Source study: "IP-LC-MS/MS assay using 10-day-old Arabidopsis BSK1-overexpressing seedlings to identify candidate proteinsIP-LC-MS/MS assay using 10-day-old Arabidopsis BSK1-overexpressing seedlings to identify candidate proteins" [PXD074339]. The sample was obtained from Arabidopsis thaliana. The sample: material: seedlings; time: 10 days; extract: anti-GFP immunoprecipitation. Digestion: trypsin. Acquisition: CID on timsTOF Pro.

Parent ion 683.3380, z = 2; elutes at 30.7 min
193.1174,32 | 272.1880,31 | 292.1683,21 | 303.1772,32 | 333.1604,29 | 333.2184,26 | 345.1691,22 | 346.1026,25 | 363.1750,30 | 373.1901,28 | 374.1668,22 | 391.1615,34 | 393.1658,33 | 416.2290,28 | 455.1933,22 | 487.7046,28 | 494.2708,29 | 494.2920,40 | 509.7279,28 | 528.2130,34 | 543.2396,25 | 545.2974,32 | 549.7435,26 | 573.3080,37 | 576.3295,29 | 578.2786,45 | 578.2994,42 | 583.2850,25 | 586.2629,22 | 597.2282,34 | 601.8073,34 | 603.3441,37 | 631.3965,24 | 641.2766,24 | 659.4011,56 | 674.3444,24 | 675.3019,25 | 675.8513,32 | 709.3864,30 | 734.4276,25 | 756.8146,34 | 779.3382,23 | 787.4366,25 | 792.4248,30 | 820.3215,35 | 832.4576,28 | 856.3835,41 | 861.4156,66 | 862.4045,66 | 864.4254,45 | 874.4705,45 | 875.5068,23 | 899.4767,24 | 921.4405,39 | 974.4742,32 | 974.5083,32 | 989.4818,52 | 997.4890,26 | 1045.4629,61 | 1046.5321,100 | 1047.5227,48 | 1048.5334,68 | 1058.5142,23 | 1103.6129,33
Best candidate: [Carbamidomethyl]-YVGDSELQLER
Confidence in the match: 35%
Identified fragments:
| m/z | ion |
|---|---|
| 1046.5321 | y9 |
| 1045.4629 | b9-17 |
| 989.4818 | y8 |
| 874.4705 | y7 |
| 573.3080 | y10^2 |
| 545.2974 | y4 |
| 787.4366 | y6 |
| 674.3444 | precursor-18^2 |
| 292.1683 | a2 |